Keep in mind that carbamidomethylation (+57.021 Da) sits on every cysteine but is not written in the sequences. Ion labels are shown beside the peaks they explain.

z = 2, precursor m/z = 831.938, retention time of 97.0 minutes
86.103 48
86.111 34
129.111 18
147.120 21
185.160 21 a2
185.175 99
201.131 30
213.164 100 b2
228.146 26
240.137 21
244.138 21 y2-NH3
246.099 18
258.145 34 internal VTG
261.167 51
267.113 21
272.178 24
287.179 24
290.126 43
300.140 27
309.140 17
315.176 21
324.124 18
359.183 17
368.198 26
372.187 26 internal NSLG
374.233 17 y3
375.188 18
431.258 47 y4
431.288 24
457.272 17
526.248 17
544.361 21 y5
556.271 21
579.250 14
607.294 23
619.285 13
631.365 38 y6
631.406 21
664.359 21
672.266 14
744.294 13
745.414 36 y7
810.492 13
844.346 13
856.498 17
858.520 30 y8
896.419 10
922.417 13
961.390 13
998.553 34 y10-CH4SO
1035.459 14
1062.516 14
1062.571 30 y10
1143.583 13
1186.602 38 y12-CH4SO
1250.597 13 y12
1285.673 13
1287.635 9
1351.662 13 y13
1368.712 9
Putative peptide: IVVTGMGM[Oxidation]INSLGLNK
Est. probability: 0.85
Lower-ranked matches: IVVTGM[Oxidation]GMINSLGLNK (0.10)
These differ only in where the modification sits.
Chemical formula: C71H127N19O22S2
Calculated monoisotopic mass: 1661.8844 Da
Intensity explained: 35%
Bond coverage: 10 of 15
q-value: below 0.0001
Order taken from the database: I1-V2, G5-M6, G7-M8, L14-K16

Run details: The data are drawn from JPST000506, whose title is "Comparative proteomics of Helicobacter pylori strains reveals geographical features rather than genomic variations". Conditions of this sample: organism: Helicobacter pylori. Digest: trypsin.